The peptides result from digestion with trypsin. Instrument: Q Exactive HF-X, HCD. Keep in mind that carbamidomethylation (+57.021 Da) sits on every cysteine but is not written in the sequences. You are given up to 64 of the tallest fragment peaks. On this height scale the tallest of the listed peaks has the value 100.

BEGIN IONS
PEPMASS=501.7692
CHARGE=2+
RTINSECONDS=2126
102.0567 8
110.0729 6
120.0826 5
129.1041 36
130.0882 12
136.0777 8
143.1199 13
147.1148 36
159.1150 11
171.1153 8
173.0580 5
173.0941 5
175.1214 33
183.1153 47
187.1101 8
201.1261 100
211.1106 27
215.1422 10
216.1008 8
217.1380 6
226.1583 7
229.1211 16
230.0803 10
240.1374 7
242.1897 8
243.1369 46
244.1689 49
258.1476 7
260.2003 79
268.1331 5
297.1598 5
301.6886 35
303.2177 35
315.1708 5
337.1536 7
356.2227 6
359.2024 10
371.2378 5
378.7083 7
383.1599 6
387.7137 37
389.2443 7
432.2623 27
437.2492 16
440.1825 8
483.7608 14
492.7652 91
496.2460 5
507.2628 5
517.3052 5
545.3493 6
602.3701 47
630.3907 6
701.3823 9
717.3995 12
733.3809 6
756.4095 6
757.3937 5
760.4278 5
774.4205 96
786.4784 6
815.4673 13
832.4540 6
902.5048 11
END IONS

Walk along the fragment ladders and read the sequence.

A precursor at m/z 501.7692 with charge 2+ means a neutral mass of 1001.524 Da.

We read the y series from the C-terminus, starting from water plus a proton (19.018):
y1 175.1214: +156.1036 = R
y2 303.2177: +128.0963 = K
y3 432.2623: +129.0446 = E
y4 545.3493: +113.0870 = L/I
y5 602.3701: +57.0208 = G
y6 717.3995: +115.0294 = D
y7 774.4205: +57.0210 = G
Delta (MH+ - last y): 228.11 = maybe D + L/I, or E + V, or M + P; order not shown

Together the steps give {228.11}GDGLEKR, with each open stretch written as its mass. Mass does not tell L from I, so L stands for either.

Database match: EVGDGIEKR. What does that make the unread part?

The gap of 228.11 is EV, calculated 228.111.
The whole peptide comes to 1001.514 Da, against 1001.524 measured.

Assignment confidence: very strong
Interpreted peaks: 102.0567 -> a1; 143.1199 -> internal-GI-28; 171.1153 -> internal-GI; 173.0580 -> internal-GD; 175.1214 -> y1; 201.1261 -> a2; 211.1106 -> b2-18; 215.1422 -> internal-IE-28; 229.1211 -> b2; 230.0803 -> internal-GDG; 243.1369 -> internal-IE; 258.1476 -> a3; 268.1331 -> b3-18; 301.6886 -> y5(2+); 303.2177 -> y2; 359.2024 -> y6(2+); 378.7083 -> y7-18(2+); 383.1599 -> b4-18; 387.7137 -> y7(2+); 432.2623 -> y3; 437.2492 -> y8(2+); 440.1825 -> b5-18; 492.7652 -> p-18(2+); 545.3493 -> y4; 602.3701 -> y5; 717.3995 -> y6; 756.4095 -> y7-18; 757.3937 -> y7-17; 774.4205 -> y7